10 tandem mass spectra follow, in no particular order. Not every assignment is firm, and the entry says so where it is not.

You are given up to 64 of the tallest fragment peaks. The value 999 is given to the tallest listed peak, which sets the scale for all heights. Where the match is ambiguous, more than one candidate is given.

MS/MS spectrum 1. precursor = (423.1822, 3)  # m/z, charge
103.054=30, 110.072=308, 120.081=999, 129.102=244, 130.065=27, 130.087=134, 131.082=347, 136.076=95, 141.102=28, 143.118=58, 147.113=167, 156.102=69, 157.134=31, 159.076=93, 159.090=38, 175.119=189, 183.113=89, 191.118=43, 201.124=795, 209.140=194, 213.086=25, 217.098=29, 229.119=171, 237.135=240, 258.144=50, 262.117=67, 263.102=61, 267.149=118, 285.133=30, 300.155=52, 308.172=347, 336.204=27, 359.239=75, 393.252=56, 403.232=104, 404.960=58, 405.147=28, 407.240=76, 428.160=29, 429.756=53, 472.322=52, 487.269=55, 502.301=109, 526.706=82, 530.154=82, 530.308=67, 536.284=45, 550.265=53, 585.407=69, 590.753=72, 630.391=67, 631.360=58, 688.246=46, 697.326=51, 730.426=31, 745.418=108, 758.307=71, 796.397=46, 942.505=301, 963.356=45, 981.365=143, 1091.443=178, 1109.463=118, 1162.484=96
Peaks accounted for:
120.081  imm. F
129.102  y1-H2O
130.087  y1-NH3
131.082  a2
136.076  imm. Y
147.113  y1
159.076  b2
159.090  imm. W
258.144  y2-H2O
530.154  b5
590.753  y9^2+
1091.443  y8-H2O
1109.463  y8
1162.484  y9-H2O
Suggested sequence: SAAFDWIYEK + a calcium ion in place of two protons (+37.947 Da) (site open)
How sure: possible, 40%
Neutral mass: 1266.525 Da

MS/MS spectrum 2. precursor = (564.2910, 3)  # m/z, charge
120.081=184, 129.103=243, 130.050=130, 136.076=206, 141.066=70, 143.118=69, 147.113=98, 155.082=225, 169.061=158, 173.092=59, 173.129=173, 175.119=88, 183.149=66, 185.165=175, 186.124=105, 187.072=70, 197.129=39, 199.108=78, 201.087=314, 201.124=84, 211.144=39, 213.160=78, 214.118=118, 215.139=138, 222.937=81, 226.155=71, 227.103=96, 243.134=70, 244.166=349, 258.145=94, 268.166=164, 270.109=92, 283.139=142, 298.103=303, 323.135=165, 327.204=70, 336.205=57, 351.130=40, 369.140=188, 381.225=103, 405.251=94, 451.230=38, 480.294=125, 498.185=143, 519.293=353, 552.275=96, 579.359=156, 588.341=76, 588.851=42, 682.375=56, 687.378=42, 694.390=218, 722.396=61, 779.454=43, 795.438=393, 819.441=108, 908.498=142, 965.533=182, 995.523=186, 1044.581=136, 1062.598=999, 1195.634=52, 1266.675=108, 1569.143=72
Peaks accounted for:
129.103  y1-H2O
147.113  y1
155.082  internal PG
169.061  b2-H2O
173.092  internal EA-CO
183.149  internal LP-CO
187.072  b2
197.129  internal LT-H2O
201.087  internal EA
211.144  internal LP
215.139  internal LT
226.155  y2-H2O
243.134  internal EL
244.166  y2
268.166  internal LPG
298.103  b3-H2O
336.205  internal VVH
369.140  b4-H2O
381.225  y3
451.230  internal DVVH
480.294  y4
498.185  b5-H2O
579.359  y5
588.341  y11^2+
694.390  y6
795.438  y7
1044.581  y10-H2O
1062.598  y10
Suggested sequence: Q(deam)GEAELPGLTDVVHPK
How sure: confident, 99%
Precursor mass error: -3.7 ppm
Species: Verticillium dahliae
Neutral mass: 1689.851 Da

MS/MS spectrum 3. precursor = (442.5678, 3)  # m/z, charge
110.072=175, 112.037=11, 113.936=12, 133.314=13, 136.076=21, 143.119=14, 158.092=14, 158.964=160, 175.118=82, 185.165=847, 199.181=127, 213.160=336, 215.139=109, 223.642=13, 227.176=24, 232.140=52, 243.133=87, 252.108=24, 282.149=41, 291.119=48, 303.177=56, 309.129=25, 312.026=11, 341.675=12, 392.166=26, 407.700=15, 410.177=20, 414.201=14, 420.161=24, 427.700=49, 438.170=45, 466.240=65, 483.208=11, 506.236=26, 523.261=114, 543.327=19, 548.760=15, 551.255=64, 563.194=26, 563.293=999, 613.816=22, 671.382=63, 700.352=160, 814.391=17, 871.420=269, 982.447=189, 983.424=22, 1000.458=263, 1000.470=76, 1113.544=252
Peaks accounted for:
110.072  imm. H
136.076  imm. Y
158.092  y1-NH3
175.118  y1
185.165  a2
199.181  internal LI-CO
213.160  b2
215.139  internal IE-CO
227.176  internal LI
232.140  y2
243.133  internal IE
252.108  internal NH
282.149  y5^2+
303.177  y3
309.129  internal GNH
407.700  y7^2+
414.201  internal IEGN
427.700  y8-NH3^2+
438.170  internal EGNH
466.240  y4
548.760  y10-NH3^2+
563.293  y5
613.816  y11^2+
700.352  y6
814.391  y7
871.420  y8
982.447  y9-H2O
983.424  y9-NH3
1000.458  y9
1113.544  y10
Suggested sequence: VLIEGNHPYAGR
How sure: probable, 90%
Precursor mass error: -5.4 ppm
Species: Verticillium dahliae
Neutral mass: 1324.682 Da

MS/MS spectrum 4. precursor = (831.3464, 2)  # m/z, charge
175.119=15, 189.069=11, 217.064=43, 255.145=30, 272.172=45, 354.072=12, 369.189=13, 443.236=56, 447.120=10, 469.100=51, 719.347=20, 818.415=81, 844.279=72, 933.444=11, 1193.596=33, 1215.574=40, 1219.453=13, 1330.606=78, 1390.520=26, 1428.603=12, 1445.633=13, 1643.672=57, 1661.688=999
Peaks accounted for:
175.119  y1
255.145  y2-NH3
272.172  y2
369.189  y3-NH3
443.236  y4
1219.453  b10
1390.520  b12
1661.688  prec
Suggested sequence: YVEM(ox)AC(cam)NGMFGNPR
How sure: possible, 50%
Runners-up: YVEMAC(cam)NGM(ox)FGNPR - unlikely, 10%
Neutral mass: 1660.678 Da

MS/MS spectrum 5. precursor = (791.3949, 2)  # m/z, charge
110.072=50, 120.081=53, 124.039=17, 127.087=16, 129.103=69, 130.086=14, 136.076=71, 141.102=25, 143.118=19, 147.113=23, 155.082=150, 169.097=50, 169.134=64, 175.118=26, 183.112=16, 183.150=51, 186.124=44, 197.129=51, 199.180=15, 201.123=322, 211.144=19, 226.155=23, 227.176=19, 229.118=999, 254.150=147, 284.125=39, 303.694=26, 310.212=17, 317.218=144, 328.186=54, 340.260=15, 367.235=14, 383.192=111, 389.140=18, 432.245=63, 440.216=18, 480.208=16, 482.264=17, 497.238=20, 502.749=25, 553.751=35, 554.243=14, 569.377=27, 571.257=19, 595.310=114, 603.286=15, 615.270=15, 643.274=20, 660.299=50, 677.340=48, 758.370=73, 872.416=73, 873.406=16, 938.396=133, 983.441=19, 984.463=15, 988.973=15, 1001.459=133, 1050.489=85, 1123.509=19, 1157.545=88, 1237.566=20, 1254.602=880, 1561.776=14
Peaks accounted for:
127.087  internal PG-CO
136.076  imm. Y
155.082  internal PG
169.134  internal VP-CO
197.129  internal VP
201.123  a2
229.118  b2
254.150  internal VPG
317.218  y2
328.186  b3
383.192  internal EVPG
432.245  y3
482.264  b5
497.238  internal PGVEN
595.310  y4
660.299  internal PGVENY
677.340  y11^2+
758.370  y5
872.416  y6
983.441  y7-H2O
1001.459  y7
1157.545  y9
1237.566  y10-NH3
1254.602  y10
Suggested sequence: VEVPGVENYYDK(cam)L
How sure: likely, 75%
Neutral mass: 1580.775 Da

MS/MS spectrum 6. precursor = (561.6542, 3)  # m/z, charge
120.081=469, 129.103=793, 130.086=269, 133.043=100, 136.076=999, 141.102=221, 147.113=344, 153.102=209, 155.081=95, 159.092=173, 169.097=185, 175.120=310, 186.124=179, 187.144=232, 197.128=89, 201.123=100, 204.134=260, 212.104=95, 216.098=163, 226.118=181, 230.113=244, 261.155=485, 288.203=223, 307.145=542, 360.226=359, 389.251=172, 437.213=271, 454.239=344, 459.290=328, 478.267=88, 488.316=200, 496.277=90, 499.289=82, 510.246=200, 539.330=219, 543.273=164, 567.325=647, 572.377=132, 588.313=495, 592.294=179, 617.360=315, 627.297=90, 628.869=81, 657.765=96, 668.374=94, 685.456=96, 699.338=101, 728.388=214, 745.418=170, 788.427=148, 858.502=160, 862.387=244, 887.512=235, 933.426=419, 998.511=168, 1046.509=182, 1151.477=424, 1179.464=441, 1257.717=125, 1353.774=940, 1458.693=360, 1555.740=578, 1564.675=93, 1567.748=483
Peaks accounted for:
129.103  y1-H2O
130.086  y1-NH3
147.113  y1
186.124  b1
212.104  internal GGP
226.118  b2-NH3
261.155  y2
360.226  y3
437.213  b5-NH3
454.239  b5
459.290  y4
499.289  y9-H2O^2+
539.330  a6
567.325  b6
572.377  y5
668.374  b7
685.456  y6
887.512  y8
Suggested sequence: (cam)-KGGPGITQSDLLVVNK
How sure: likely, 70%
Neutral mass: 1681.941 Da

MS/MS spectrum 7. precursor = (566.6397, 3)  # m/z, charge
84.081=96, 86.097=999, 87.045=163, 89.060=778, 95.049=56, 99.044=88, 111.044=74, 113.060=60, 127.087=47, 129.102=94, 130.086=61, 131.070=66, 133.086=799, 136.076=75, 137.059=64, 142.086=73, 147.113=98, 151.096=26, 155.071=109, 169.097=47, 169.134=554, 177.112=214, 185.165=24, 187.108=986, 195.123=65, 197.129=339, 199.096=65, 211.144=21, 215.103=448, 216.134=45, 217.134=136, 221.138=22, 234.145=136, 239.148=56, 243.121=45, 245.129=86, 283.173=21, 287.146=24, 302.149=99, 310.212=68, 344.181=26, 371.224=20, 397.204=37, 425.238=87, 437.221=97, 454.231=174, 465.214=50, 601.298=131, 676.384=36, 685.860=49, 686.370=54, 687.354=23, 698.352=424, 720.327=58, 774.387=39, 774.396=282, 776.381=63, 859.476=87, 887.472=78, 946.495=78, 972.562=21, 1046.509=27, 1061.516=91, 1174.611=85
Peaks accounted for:
84.081  imm. K-NH3
86.097  imm. L/I
129.102  y1-H2O
130.086  y1-NH3
136.076  imm. Y
147.113  y1
169.134  internal PV-CO
187.108  a2
197.129  internal PV
211.144  internal IP
215.103  b2
216.134  y2-H2O
217.134  internal PF-CO
234.145  y2
245.129  internal PF
302.149  internal PFG
310.212  internal VIP
397.204  y3
425.238  b4
454.231  y4
465.214  internal PFGY
601.298  y5
685.860  y12^2+
698.352  y6
774.396  b7
887.472  b8
1061.516  y9
1174.611  y10
Suggested sequence: DVIPVIDLLPFGYSK plus a sodium ion in place of a proton (+21.982 Da), site not determined
How sure: probable, 90%
Species: Verticillium dahliae
Neutral mass: 1696.897 Da

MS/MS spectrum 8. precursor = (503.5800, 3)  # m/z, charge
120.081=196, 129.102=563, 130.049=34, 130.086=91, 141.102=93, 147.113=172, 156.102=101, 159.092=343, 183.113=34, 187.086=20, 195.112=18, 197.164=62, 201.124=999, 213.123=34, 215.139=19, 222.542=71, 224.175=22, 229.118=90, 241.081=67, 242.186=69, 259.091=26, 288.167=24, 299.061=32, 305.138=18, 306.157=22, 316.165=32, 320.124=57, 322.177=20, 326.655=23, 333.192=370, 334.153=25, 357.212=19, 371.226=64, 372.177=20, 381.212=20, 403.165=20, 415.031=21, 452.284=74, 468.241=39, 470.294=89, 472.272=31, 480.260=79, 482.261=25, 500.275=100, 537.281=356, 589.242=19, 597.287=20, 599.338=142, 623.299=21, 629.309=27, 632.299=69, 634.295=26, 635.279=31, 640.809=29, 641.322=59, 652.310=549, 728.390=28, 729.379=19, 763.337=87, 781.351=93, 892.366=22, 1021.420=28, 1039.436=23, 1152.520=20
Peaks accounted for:
120.081  imm. F
129.102  y1-H2O
130.086  y1-NH3
147.113  y1
159.092  imm. W
201.124  a2
229.118  b2
241.081  internal EE-H2O
242.186  internal IK
259.091  internal EE
316.165  y2-NH3
320.124  internal N(deam)GF
326.655  y5^2+
333.192  y2
334.153  internal FW
357.212  b3
371.226  internal KIE
372.177  internal IEE
452.284  b4-H2O
470.294  b4
480.260  y3
537.281  y4
599.338  b5
632.299  y10-NH3^2+
635.279  y5-NH3
640.809  y10^2+
652.310  y5
728.390  b6
763.337  y6-H2O
781.351  y6
1021.420  y8-H2O
1039.436  y8
1152.520  y9
Suggested sequence: DIKIEEEN(deam)GFWK
How sure: confident, 99%
Precursor mass error: -0.9 ppm
Species: Verticillium dahliae
Neutral mass: 1507.718 Da

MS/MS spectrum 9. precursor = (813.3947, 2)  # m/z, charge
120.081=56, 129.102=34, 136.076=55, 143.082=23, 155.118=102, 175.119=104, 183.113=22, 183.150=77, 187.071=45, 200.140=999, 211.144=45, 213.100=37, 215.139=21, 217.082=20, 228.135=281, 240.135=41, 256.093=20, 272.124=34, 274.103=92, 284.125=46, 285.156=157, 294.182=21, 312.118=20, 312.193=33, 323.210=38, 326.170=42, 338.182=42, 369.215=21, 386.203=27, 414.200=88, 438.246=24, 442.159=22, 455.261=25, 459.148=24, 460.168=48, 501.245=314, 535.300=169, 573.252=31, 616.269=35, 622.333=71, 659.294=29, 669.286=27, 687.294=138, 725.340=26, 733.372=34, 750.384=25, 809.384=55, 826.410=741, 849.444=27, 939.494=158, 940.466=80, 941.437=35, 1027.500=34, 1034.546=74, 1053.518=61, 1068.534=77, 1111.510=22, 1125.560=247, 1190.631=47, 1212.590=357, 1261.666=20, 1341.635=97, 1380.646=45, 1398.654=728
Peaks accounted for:
136.076  imm. Y
175.119  y1
183.150  internal IP-CO
187.071  internal GE
200.140  a2
211.144  internal IP
217.082  internal ES
228.135  b2
256.093  internal GES-H2O
274.103  internal GES
285.156  b3
326.170  internal PLD
338.182  y2
386.203  a4
414.200  b4
442.159  internal DYY
501.245  y3
616.269  y4
669.286  b7-H2O
687.294  b7
809.384  y6-NH3
826.410  y6
939.494  y7
1068.534  y8
1212.590  y10
1341.635  y11
1380.646  y12-H2O
1398.654  y12
Suggested sequence: (cam)-AVGESGEIPLDYYR
How sure: likely, 70%
Neutral mass: 1624.775 Da

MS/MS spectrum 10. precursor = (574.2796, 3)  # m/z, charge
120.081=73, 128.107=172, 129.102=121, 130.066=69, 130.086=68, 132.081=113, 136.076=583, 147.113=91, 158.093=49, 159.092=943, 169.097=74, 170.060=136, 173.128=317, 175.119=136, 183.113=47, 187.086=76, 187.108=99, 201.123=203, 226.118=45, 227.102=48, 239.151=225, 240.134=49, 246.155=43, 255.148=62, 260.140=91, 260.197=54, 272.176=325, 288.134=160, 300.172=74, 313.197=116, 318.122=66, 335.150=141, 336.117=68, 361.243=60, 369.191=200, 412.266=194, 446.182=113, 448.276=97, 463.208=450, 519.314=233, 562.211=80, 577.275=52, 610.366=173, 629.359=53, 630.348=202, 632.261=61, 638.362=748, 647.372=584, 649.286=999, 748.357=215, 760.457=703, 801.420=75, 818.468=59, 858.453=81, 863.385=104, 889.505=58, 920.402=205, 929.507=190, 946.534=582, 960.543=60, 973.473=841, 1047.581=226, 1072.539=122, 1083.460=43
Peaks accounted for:
129.102  a1
136.076  imm. Y
158.093  y1-NH3
159.092  imm. W
175.119  y1
227.102  internal PE
246.155  b4-H2O^2+
313.197  b2
318.122  y2-NH3
335.150  y2
336.117  internal YGD
412.266  b3
446.182  y3-NH3
463.208  y3
562.211  internal PEYGD
610.366  a5
632.261  y4-NH3
638.362  b5
649.286  y4
748.357  y5
801.420  b6
858.453  b7
863.385  y6
920.402  y7
973.473  b8
1072.539  b9
1083.460  y8
Suggested sequence: (cam)-VRVPEYGDVWQC(cam)R
How sure: possible, 55%
Neutral mass: 1719.817 Da

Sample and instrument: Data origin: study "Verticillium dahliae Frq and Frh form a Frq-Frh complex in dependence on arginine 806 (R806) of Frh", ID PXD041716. Derived from Verticillium dahliae JR2. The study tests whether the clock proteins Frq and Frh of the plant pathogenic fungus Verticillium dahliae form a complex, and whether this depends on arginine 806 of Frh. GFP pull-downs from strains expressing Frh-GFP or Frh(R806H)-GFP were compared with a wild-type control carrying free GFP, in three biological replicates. Mycelia grown 2 days in simulated xylem medium in light; GFP-trap pull-down; chloroform-methanol extraction; trypsin digestion with RapiGest; StageTip cleanup; LC-MS/MS on Q Exactive HF (HCD); MaxQuant/Perseus label-free analysis. Peptides were generated by digestion with trypsin. MS/MS acquired on Q Exactive HF. Note that fragments of known charge are reported as if singly charged.